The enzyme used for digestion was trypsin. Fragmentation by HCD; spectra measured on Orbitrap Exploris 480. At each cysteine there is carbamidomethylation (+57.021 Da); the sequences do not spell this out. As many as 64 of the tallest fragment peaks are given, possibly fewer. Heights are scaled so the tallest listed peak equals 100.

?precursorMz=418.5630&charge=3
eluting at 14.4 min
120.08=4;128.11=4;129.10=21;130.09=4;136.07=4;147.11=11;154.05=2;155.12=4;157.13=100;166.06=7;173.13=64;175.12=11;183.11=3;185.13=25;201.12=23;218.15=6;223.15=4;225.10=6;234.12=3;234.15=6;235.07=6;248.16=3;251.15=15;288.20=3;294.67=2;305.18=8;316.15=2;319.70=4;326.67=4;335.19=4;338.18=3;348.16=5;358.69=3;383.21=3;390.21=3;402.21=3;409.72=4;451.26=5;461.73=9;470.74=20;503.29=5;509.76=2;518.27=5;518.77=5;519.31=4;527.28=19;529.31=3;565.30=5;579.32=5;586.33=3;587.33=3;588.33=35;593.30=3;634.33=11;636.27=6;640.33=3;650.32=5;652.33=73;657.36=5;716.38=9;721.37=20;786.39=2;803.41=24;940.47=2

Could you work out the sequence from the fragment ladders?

The precursor at m/z 418.5630, charge 3+, has a neutral mass of 1252.667 Da.

Here is the y series, read from the C-terminus and starting from water plus a proton (19.018):
y1 175.12: +156.10 = R
y2 288.20: +113.08 = L/I
y4 579.32: +291.12 = maybe Q + Y; order not shown
y5 716.38: +137.06 = H
y7 940.47: +224.09 = maybe H + S; order not shown
From the end of the y ladder to the whole peptide (MH+): 313.20 = an open gap

b ions in order from the N-terminus, measured from a proton (1.007):
b2 201.12: +200.11 = maybe L/I + S, or T + V; order not shown
b4 451.26: +250.14 = maybe H + L/I; order not shown
b? 803.41: +352.15 = an open gap
Gap from the last b ion to MH+ - H2O: 432.25 = an open gap

Across the two ladders, b 201.12 to the complement of y 940.47: 113.09 = L/I
Across the two ladders, b 451.26 to the complement of y 940.47: 137.05 = H
Across the two ladders, b 451.26 to the complement of y 716.38: 87.04 = S
Across the two ladders, b 803.41 to the complement of y 579.32: 128.05 = Q
Across the two ladders, b 803.41 to the complement of y 288.20: 163.07 = Y

So far the sequence reads <gap 200.11>LHSHQYLR, with masses in place of the unread parts. Each L may be isoleucine.

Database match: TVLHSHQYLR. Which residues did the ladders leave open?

200.11: TV, 200.116 by calculation
Peptide mass: 1252.668 Da (calculated).

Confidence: firm
What each peak is:
136.07 → imm Y
173.13 → a(2)
175.12 → y(1)
183.11 → b(2)-H2O
201.12 → b(2)
288.20 → y(2)
338.18 → b(6)²⁺
358.69 → y(5)²⁺
402.21 → b(7)²⁺
451.26 → b(4)
461.73 → y(7)-H2O²⁺
470.74 → y(7)²⁺
518.27 → y(8)-H2O²⁺
518.77 → y(8)-NH3²⁺
527.28 → y(8)²⁺
579.32 → y(4)
716.38 → y(5)
786.39 → b(7)-NH3
803.41 → b(7)
940.47 → y(7)